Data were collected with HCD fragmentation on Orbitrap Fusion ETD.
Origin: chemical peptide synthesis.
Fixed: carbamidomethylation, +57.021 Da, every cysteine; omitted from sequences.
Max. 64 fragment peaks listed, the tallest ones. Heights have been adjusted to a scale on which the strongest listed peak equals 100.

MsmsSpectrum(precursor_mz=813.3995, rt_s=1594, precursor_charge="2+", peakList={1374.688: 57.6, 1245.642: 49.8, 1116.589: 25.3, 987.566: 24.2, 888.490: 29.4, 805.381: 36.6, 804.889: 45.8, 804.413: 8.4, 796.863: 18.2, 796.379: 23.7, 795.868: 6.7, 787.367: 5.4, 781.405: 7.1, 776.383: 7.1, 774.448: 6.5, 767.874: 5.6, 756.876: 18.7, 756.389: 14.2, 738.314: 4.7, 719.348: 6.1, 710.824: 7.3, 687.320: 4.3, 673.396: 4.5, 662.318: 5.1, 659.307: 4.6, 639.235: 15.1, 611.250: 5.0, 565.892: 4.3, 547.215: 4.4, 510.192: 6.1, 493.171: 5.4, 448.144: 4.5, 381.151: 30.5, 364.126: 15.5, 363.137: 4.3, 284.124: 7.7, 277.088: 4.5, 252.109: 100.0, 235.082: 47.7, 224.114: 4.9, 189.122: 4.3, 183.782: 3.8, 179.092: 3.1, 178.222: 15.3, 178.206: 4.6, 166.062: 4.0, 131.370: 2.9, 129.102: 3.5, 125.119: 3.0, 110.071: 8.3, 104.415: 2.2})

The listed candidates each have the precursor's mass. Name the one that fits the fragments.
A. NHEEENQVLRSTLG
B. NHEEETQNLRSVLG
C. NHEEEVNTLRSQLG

C
b and y ions matched: 11 for A, 11 for B and 15 for C.

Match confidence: almost certain
Annotation: 110.071 (imm. H); 189.122 (y2); 224.114 (a2); 235.082 (b2-17); 252.109 (b2); 363.137 (b3-18); 364.126 (b3-17); 381.151 (b3); 493.171 (b4-17); 510.192 (b4); 611.250 (a5); 639.235 (b5); 673.396 (y6); 710.824 (b12-17^2); 719.348 (b12^2); 738.314 (b6); 756.389 (y13^2); 774.448 (y7); 804.889 (prec-17^2); 805.381 (prec-17^2 isotope); 888.490 (y8); 987.566 (y9); 1116.589 (y10); 1245.642 (y11); 1374.688 (y12)